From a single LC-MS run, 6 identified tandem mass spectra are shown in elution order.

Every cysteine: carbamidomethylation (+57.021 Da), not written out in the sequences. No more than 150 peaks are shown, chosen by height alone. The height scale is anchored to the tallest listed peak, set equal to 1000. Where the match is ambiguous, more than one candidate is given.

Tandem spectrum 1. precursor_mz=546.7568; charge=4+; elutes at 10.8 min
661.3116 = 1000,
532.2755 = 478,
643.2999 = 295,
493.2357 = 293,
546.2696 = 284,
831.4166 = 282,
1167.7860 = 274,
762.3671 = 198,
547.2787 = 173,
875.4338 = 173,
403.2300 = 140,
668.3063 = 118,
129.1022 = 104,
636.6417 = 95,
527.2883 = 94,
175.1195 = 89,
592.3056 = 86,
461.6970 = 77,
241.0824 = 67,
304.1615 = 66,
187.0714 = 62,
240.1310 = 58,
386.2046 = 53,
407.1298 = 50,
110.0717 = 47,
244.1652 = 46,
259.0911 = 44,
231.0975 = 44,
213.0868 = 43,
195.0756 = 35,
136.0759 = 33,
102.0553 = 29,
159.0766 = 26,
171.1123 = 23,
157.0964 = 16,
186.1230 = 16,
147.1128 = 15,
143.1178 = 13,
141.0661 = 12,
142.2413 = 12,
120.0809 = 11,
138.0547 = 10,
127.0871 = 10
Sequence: EEGEEKEHAGKEAVEEVER
Estimated confidence: 90%
Elemental formula: C89H142N26O38; Protein match: FAD-binding PCMH-type domain-containing protein (PPAR00522_LOCUS5115, A0A7S0UPY4)
Annotation:
ion	m/z
y5	661.3116
y4	532.2755
y5-H2O	643.2999
y7	831.4166
b14^2	762.3671
y3	403.2300
b12-H2O^2	668.3063
y1	175.1195
b2-H2O	241.0824
y2	304.1615
internal EG	187.0714
y3-NH3	386.2046
imm. H	110.0717
b2	259.0911
a2	231.0975
a1	102.0553
internal EG-CO	159.0766
internal AV	171.1123
internal GK	186.1230
internal AV-CO	143.1178

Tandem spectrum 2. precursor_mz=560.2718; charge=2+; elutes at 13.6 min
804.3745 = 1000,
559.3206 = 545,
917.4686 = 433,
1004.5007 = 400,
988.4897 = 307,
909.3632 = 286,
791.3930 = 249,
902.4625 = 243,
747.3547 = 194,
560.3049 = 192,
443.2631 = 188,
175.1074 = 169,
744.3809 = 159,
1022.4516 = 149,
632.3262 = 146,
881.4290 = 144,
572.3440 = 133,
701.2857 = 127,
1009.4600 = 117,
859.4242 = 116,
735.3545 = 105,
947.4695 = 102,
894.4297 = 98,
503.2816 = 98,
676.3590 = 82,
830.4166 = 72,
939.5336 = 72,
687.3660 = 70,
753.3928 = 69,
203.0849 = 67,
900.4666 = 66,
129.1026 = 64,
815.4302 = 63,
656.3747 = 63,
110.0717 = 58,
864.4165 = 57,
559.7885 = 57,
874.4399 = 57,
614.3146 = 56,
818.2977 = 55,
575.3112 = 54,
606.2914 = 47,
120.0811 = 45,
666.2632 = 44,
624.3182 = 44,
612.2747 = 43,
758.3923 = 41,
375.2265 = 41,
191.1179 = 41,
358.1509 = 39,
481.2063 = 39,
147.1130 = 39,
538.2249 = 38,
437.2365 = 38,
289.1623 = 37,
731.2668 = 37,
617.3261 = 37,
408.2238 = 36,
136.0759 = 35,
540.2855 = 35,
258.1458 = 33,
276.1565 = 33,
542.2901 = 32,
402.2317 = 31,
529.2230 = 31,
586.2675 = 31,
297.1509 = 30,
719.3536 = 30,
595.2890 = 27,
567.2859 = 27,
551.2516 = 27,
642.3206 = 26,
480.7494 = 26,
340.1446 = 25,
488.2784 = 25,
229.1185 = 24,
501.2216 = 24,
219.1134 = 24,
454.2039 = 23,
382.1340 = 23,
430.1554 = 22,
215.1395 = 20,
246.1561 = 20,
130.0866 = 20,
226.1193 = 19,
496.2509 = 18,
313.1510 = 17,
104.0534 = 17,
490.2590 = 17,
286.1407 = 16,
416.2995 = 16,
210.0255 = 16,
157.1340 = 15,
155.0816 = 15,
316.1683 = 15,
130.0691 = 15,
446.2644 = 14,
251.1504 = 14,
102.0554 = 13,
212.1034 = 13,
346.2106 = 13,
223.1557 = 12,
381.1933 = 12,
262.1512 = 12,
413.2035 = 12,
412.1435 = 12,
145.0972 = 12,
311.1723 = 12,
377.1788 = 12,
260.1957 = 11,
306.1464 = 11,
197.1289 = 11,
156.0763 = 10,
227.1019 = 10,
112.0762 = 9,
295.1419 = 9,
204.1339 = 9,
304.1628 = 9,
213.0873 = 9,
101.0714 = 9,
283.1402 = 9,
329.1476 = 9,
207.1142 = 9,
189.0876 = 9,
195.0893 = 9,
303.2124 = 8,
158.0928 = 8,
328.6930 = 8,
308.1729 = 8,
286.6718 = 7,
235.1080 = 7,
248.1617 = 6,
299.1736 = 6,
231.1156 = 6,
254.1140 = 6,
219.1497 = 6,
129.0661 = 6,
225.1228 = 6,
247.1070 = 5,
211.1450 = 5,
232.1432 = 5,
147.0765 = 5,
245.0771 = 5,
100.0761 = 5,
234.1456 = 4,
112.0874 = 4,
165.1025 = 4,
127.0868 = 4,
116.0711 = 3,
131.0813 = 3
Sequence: MAIGDEGAVEK
Estimated confidence: 99%
Elemental formula: C46H78N12O18S; Protein match: Heat shock protein 90 (PPAR00522_LOCUS21961, A0A7S0YTP6)
Annotation:
ion	m/z
y8	804.3745
y9	917.4686
y10	988.4897
y7	747.3547
y6	632.3262
y5	503.2816
b2	203.0849
y1-H2O	129.1026
y6-H2O	614.3146
y3	375.2265
y1	147.1130
y2-H2O	258.1458
y2	276.1565
y1-NH3	130.0866
imm. M	104.0534
internal IGD	286.1407
b3	316.1683
y4	446.2644
imm. E	102.0554
Likely co-fragmented peptide: AFSASVDPAQK (2+), giving b2 219.1134, b3 306.1464, y3 346.2106, y4 443.2631, y8 815.4302, y9 902.4625

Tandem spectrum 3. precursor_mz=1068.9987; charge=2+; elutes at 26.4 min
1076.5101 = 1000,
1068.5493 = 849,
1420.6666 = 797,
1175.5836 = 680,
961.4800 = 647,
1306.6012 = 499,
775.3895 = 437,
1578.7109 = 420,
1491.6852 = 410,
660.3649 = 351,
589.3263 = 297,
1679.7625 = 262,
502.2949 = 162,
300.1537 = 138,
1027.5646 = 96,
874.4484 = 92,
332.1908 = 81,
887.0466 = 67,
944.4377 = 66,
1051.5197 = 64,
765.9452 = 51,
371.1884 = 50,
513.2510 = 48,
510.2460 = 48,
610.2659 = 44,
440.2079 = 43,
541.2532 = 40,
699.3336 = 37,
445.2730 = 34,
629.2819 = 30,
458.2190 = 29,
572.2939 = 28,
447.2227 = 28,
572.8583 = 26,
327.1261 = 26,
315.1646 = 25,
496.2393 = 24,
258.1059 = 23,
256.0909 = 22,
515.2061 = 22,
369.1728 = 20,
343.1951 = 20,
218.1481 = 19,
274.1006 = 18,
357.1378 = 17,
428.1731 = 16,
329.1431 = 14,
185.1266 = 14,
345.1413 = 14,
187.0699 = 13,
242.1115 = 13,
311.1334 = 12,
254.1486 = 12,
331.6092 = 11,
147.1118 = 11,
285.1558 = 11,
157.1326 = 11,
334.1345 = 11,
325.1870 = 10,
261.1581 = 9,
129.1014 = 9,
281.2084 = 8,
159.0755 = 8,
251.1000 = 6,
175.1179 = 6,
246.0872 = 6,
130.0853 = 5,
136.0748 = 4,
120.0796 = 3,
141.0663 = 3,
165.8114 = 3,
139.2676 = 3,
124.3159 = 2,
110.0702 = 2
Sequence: LADASTSANMVDSVDASGLNAK
Estimated confidence: 99%
Elemental formula: C86H145N25O36S; Protein match: Uncharacterized protein (PPAR00522_LOCUS17100, A0A7S0YMV7)
Annotation:
ion	m/z
y11	1076.5101
y14	1420.6666
y12	1175.5836
y10	961.4800
y13	1306.6012
y8	775.3895
y16	1578.7109
y15	1491.6852
y7	660.3649
y6	589.3263
y17	1679.7625
y5	502.2949
b3	300.1537
y9	874.4484
y3	332.1908
b4	371.1884
b5-H2O	440.2079
b6-H2O	541.2532
b8-H2O	699.3336
y4	445.2730
b5	458.2190
y6-NH3	572.2939
y3-NH3	315.1646
internal ADA	258.1059
internal DAS-H2O	256.0909
a4	343.1951
y2	218.1481
internal DAS	274.1006
b2	185.1266
internal AD	187.0699
y1	147.1118
internal GLN	285.1558
a2	157.1326
y1-H2O	129.1014
internal AS	159.0755
internal NM	246.0872
y1-NH3	130.0853
internal AS-H2O	141.0663

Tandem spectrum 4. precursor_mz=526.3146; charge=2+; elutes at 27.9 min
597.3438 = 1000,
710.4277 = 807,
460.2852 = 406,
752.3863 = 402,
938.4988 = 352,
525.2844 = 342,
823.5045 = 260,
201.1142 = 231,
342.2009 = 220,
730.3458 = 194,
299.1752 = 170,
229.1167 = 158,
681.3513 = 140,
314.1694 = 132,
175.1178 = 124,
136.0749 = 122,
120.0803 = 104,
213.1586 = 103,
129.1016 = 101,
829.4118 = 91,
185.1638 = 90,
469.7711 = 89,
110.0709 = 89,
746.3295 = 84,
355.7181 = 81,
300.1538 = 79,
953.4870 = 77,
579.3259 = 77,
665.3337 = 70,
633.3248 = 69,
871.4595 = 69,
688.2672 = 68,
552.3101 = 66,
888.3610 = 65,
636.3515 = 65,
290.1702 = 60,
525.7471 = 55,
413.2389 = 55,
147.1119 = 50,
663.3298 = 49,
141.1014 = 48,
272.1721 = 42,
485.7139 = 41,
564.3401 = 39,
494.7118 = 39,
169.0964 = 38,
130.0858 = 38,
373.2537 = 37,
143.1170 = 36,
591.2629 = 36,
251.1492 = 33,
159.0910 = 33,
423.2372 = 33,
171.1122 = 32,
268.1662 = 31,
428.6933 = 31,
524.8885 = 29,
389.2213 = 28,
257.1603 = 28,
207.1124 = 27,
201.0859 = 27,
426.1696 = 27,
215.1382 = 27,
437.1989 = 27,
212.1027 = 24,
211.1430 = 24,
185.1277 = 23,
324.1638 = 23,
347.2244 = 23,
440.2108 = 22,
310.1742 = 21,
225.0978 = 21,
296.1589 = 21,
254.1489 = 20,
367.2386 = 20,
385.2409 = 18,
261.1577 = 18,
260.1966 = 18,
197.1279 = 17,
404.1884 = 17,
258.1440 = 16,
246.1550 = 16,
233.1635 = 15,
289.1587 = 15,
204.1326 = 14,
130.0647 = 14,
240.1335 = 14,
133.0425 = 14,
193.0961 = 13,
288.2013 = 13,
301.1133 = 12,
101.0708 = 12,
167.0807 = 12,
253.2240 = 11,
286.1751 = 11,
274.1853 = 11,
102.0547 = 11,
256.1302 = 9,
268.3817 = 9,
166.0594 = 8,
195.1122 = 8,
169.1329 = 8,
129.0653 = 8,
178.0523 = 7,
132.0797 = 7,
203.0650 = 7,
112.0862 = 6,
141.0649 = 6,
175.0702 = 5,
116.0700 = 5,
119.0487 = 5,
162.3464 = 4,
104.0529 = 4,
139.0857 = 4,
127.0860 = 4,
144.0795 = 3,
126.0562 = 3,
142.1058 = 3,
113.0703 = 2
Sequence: LDILHSVVR
Estimated confidence: 99%
Elemental formula: C47H82N14O13; Protein match: Large ribosomal subunit protein uL4m (PPAR00522_LOCUS1168, A0A7S0UN74)
Annotation:
ion	m/z
y5	597.3438
y6	710.4277
y4	460.2852
y7	823.5045
b3	342.2009
y5^2	299.1752
b2	229.1167
y1	175.1178
y8^2	469.7711
imm. H	110.0709
y6^2	355.7181
y5-H2O^2	290.1702
y3	373.2537
internal LH	251.1492
internal SVV-H2O	268.1662
y2-NH3	257.1603
internal HSV	324.1638
internal HS	225.0978
internal SVV	286.1751
y2	274.1853
imm. R-NH3	112.0862

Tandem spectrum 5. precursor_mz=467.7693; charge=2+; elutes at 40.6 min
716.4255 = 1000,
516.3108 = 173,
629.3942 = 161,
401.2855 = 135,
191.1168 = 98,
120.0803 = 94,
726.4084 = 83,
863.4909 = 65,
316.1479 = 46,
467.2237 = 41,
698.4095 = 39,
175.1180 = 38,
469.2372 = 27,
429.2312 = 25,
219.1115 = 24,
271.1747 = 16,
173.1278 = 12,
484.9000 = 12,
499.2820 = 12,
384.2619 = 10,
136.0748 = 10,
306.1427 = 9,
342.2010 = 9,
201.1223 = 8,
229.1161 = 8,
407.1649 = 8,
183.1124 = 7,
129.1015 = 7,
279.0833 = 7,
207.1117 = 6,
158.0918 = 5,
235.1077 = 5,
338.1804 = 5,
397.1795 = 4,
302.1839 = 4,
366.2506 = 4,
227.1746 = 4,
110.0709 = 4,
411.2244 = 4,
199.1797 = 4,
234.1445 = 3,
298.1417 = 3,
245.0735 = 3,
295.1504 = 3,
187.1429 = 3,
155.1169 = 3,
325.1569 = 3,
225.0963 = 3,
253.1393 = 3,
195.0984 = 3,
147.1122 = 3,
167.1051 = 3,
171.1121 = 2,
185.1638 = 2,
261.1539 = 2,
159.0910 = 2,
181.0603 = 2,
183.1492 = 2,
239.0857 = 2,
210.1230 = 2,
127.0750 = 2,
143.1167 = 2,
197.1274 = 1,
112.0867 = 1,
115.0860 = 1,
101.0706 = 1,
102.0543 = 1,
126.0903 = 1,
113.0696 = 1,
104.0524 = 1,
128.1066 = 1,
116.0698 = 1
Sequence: AFSLDLIR
Estimated confidence: 99%
Elemental formula: C43H71N11O12; Protein match: PCI domain-containing protein (PPAR00522_LOCUS22308, A0A7S0YXQ5)
Annotation:
ion	m/z
y6	716.4255
y4	516.3108
y5	629.3942
y3	401.2855
a2	191.1168
imm. F	120.0803
y7	863.4909
internal SLD	316.1479
y6-H2O	698.4095
y1	175.1180
internal SLDL	429.2312
b2	219.1115
y2-NH3	271.1747
internal SL-CO	173.1278
y4-NH3	499.2820
y3-NH3	384.2619
b3	306.1427
internal LDL	342.2010
internal SL	201.1223
internal LD	229.1161
internal SL-H2O	183.1124
internal FS-CO	207.1117
y1-NH3	158.0918
internal FS	235.1077
internal LI	227.1746
internal LI-CO	199.1797
imm. R-NH3	112.0867

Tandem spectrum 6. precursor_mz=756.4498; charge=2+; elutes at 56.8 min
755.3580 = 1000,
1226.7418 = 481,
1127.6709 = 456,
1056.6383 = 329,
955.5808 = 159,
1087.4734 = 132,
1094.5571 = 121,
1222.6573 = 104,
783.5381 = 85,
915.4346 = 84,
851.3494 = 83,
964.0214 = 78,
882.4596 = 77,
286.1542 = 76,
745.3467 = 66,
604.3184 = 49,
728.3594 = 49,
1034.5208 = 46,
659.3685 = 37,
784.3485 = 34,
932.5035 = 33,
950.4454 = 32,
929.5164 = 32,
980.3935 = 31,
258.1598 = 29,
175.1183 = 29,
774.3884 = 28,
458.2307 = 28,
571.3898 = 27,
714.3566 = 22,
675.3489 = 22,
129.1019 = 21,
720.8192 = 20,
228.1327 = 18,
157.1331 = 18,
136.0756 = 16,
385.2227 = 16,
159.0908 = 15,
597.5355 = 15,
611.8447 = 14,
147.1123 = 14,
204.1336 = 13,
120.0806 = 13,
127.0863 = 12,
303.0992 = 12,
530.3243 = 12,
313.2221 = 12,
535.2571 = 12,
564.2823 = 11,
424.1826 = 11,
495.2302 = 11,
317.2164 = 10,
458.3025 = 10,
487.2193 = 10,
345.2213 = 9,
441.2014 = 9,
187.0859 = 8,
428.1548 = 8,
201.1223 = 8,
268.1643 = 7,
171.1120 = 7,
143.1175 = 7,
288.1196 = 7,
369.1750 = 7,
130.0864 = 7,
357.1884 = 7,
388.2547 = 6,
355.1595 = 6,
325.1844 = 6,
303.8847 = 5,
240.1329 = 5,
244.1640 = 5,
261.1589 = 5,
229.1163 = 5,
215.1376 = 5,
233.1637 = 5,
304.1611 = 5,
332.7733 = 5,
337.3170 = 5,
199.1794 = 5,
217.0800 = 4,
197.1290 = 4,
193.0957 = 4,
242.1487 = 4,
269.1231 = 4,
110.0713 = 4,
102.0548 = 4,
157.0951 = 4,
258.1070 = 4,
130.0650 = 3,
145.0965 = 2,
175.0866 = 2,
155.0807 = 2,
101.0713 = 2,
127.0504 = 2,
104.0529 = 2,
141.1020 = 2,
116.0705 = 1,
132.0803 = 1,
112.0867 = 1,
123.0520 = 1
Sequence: VWVATGDIVLLGLR
Estimated confidence: 99%
Elemental formula: C71H118N18O18; Protein match: Eukaryotic translation initiation factor 4C (PPAR00522_LOCUS16786, A0A7S0YR93)
Annotation:
ion	m/z
y12	1226.7418
y11	1127.6709
y10	1056.6383
y9	955.5808
y7	783.5381
b2	286.1542
a2	258.1598
y1	175.1183
y5	571.3898
b3	385.2227
imm. W	159.0908
y4	458.3025
y3	345.2213
internal DI-CO	201.1223
internal VA	171.1120
internal VA-CO	143.1175
internal WVA	357.1884
internal DI	229.1163
imm. R-NH3	112.0867

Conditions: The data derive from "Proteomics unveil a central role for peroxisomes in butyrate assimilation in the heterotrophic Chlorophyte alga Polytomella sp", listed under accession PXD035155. organism=Polytomella sp. SAG 198.80. The study asks which metabolic pathways let the non-photosynthetic green alga Polytomella sp. assimilate butyrate, a volatile fatty acid found in dark fermentation effluents. Cells were grown on acetate or butyrate at 1 gC/L, sampled in exponential phase and compared by label-free quantitative proteomics, with three biological replicates per carbon source. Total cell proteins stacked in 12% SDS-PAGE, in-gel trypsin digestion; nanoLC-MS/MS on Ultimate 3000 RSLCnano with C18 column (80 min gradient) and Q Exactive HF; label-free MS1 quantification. The digesting enzyme was trypsin. Instrument = Q Exactive HF.